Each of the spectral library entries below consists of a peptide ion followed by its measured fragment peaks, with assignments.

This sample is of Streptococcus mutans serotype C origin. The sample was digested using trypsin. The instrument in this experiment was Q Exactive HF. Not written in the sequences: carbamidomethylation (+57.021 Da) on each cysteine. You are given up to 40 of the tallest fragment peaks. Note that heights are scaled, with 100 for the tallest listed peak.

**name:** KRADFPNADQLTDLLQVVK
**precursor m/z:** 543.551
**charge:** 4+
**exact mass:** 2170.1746
peak | M/Z | Intensity | annotation
1 | 201.1230 | 34 | internal DL-CO
2 | 212.1029 | 40 | internal PN
3 | 217.0815 | 19 | internal TD
4 | 229.1169 | 23 | internal DL
5 | 242.1494 | 59 | internal QL
6 | 244.0925 | 30 | internal DQ
7 | 246.1810 | 35 | y2
8 | 284.6639 | 17 | 
9 | 330.1660 | 22 | internal LTD
10 | 341.2180 | 31 | internal LQV
11 | 342.2012 | 20 | internal DLL
12 | 343.1711 | 64 | internal RAD
13 | 345.2476 | 33 | y3
14 | 355.2328 | 18 | internal LLQ
15 | 398.1652 | 30 | internal PNAD
16 | 415.2162 | 18 | b7 2+
17 | 450.7377 | 22 | b8 2+
18 | 455.2993 | 17 | y4-H2O
19 | 456.2849 | 30 | y4-NH3
20 | 470.2609 | 31 | internal DLLQ
21 | 471.2654 | 66 | b4
22 | 473.3046 | 49 | y4
23 | 490.2401 | 95 | internal RADF
24 | 499.2433 | 17 | b9-H2O 2+
25 | 508.2516 | 76 | b9 2+
26 | 516.7653 | 50 | 
27 | 563.7679 | 31 | b10-NH3 2+
28 | 572.2795 | 95 | b10 2+
29 | 586.3912 | 100 | y5
30 | 601.3069 | 16 | b5-NH3
31 | 618.3347 | 64 | b5
32 | 628.8159 | 22 | b11 2+
33 | 699.4738 | 55 | y6
34 | 701.3386 | 22 | 
35 | 736.8600 | 27 | b13 2+
36 | 814.5020 | 100 | y7
37 | 829.4293 | 22 | b7
38 | 915.5494 | 59 | y8
39 | 1015.4925 | 45 | b9
40 | 1043.6473 | 18 | 
Estimated confidence: 99%

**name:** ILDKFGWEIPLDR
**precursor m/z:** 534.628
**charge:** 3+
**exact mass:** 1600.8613
peak | M/Z | Intensity | annotation
1 | 120.0809 | 7 | imm F
2 | 129.1022 | 25 | 
3 | 130.0650 | 8 | 
4 | 136.0755 | 20 | 
5 | 159.0914 | 7 | imm W
6 | 175.1187 | 36 | y1
7 | 183.1489 | 7 | internal IP-CO
8 | 199.1803 | 23 | a2
9 | 211.1438 | 5 | internal IP
10 | 219.1120 | 3 | 
11 | 226.1181 | 9 | 
12 | 227.1746 | 6 | b2
13 | 244.1305 | 7 | internal DK
14 | 250.6447 | 19 | y4 2+
15 | 273.1184 | 5 | y2-NH3
16 | 290.1455 | 5 | y2
17 | 391.1897 | 4 | 
18 | 403.2289 | 13 | y3
19 | 427.7623 | 6 | 
20 | 483.2557 | 8 | y4-NH3
21 | 500.2818 | 100 | y4
22 | 504.2859 | 5 | 
23 | 520.2895 | 6 | 
24 | 556.8071 | 11 | 
25 | 585.3365 | 6 | 
26 | 606.3043 | 4 | 
27 | 613.3680 | 18 | y5
28 | 617.3345 | 4 | 
29 | 622.3260 | 15 | y10-NH3 2+
30 | 648.3187 | 4 | 
31 | 703.8564 | 11 | 
32 | 730.4163 | 4 | 
33 | 742.4080 | 13 | y6
34 | 763.3403 | 7 | 
35 | 860.4612 | 5 | b7
36 | 876.4243 | 7 | 
37 | 928.4849 | 7 | y7
38 | 985.5087 | 22 | y8
39 | 989.5069 | 10 | b8
40 | 1132.5781 | 18 | y9
Estimated confidence: 99%

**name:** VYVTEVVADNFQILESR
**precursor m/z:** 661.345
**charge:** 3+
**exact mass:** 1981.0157
peak | M/Z | Intensity | annotation
1 | 171.1129 | 12 | internal VA
2 | 175.1183 | 21 | y1
3 | 183.1129 | 14 | internal VT-H2O
4 | 192.0764 | 13 | 
5 | 197.1283 | 15 | 
6 | 201.1234 | 17 | internal VT
7 | 209.1033 | 28 | 
8 | 231.0971 | 29 | internal TE
9 | 232.1397 | 13 | 
10 | 235.1442 | 81 | a2
11 | 258.1447 | 14 | 
12 | 262.1502 | 58 | y2
13 | 263.1381 | 67 | b2
14 | 275.1708 | 12 | 
15 | 276.1337 | 12 | internal FQ
16 | 312.1540 | 28 | internal VTE-H2O
17 | 330.1652 | 37 | internal VTE
18 | 391.1939 | 34 | y3
19 | 429.2346 | 22 | internal VTEV
20 | 438.2355 | 22 | y7-NH3 2+
21 | 493.2302 | 11 | internal YVTE
22 | 504.2768 | 88 | y4
23 | 574.2887 | 15 | b5-H2O
24 | 592.2980 | 28 | b5
25 | 617.3616 | 100 | y5
26 | 631.2896 | 11 | 
27 | 634.3564 | 64 | 
28 | 673.3639 | 15 | b6-H2O
29 | 691.3660 | 29 | b6
30 | 728.4005 | 24 | y6-NH3
31 | 745.4210 | 77 | y6
32 | 847.4278 | 11 | 
33 | 892.4917 | 24 | y7
34 | 1006.5426 | 23 | y8
35 | 1062.5587 | 18 | 
36 | 1121.5502 | 24 | y9
37 | 1175.5709 | 15 | y10-NH3
38 | 1192.5957 | 46 | y10
39 | 1194.5807 | 11 | 
40 | 1291.6613 | 16 | y11
Estimated confidence: 99%